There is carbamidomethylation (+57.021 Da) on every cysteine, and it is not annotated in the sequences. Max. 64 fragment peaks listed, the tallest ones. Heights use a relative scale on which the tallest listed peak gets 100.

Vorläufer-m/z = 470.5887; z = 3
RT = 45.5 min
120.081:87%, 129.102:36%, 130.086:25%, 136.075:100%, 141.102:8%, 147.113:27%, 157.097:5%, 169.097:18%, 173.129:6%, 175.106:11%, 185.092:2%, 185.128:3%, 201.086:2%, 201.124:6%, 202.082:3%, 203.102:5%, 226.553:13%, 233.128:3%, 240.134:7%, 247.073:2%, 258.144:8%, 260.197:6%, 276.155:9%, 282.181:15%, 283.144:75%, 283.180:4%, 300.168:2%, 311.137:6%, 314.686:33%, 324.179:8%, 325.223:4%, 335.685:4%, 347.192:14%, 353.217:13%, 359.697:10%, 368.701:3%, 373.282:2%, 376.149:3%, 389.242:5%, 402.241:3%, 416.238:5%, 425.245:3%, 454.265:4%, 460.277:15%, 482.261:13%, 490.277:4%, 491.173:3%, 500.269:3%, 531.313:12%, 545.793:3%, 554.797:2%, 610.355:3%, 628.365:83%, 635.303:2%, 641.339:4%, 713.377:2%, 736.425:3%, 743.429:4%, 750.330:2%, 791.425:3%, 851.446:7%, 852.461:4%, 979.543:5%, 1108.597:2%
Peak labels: 120.081 -> imm. F; 129.102 -> y1-H2O; 147.113 -> y1; 130.086 -> y1-NH3; 175.106 -> a2; 851.446 -> y7; 260.197 -> y2; 203.102 -> b2; 979.543 -> y8; 490.277 -> y8²⁺; 545.793 -> y9-H2O²⁺; 736.425 -> y6; 185.092 -> b2-H2O; 373.282 -> y3; 554.797 -> y9²⁺; 1108.597 -> y9
Shortlist:
1. TTVEKDSFEIIK	confident
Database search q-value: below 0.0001 | Observed mass: 1408.744 Da

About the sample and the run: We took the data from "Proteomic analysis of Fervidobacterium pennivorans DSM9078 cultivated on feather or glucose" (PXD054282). The sample derives from Fervidobacterium pennivorans DSM 9078. Sample conditions: strain: DSM 9078; genome: CP003260. The digestion used trypsin. Instrument | Orbitrap Exploris 480.